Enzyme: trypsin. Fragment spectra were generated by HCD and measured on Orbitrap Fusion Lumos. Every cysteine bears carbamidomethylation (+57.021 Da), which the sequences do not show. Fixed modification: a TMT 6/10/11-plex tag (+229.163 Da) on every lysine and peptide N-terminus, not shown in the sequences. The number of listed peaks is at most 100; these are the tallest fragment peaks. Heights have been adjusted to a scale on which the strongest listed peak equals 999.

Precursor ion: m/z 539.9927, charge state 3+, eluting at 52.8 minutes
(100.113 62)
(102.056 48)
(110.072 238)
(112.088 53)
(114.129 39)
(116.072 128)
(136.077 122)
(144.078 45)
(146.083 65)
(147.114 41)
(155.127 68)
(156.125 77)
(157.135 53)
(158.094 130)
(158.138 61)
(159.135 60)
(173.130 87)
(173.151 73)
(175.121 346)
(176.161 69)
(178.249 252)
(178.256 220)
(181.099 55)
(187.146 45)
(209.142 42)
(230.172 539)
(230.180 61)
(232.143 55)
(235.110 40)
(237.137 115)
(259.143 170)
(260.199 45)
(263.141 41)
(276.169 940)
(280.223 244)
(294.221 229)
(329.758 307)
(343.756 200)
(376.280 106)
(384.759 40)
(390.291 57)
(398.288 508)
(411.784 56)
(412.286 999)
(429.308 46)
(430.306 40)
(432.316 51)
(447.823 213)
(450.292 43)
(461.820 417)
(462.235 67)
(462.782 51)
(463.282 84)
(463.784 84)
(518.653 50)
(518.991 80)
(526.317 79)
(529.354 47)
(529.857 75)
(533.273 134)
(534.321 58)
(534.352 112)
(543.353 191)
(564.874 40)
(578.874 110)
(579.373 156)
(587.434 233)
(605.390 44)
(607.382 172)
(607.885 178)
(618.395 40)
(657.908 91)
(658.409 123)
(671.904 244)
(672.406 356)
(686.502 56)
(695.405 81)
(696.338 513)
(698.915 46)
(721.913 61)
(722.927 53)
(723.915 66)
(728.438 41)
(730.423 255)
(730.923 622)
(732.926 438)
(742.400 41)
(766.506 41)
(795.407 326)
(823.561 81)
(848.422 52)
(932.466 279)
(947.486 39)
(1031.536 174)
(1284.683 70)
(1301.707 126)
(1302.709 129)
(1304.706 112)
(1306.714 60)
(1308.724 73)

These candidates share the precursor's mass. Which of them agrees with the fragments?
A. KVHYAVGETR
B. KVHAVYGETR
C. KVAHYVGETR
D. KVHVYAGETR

Answer: D
b and y ions matched to peaks: 15 for A, 15 for B, 12 for C and 19 for D.

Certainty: confident, 99%
Ions assigned: [(102.056, "imm(E)"), (110.072, "imm(H)"), (112.088, "imm(R-NH3)"), (136.077, "imm(Y)"), (158.094, "y1-NH3+"), (175.121, "y1+"), (209.142, "internal VH-CO"), (230.172, "intact tag"), (235.110, "internal YA"), (237.137, "internal VH"), (259.143, "y2-NH3+"), (263.141, "internal VY"), (276.169, "y2+"), (294.221, "b1++"), (343.756, "b2++"), (412.286, "b3++"), (461.820, "b4++"), (462.235, "y4+"), (533.273, "y5+"), (534.321, "prec-NH3+++"), (534.352, "b5-H2O++"), (543.353, "b5++"), (578.874, "b6++"), (579.373, "b6++ M+1"), (587.434, "b1+"), (607.382, "b7++"), (607.885, "b7++ M+1"), (671.904, "b8++"), (672.406, "b8++ M+1"), (686.502, "b2+"), (696.338, "y6+"), (795.407, "y7+"), (823.561, "b3+"), (932.466, "y8+"), (1031.536, "y9+")]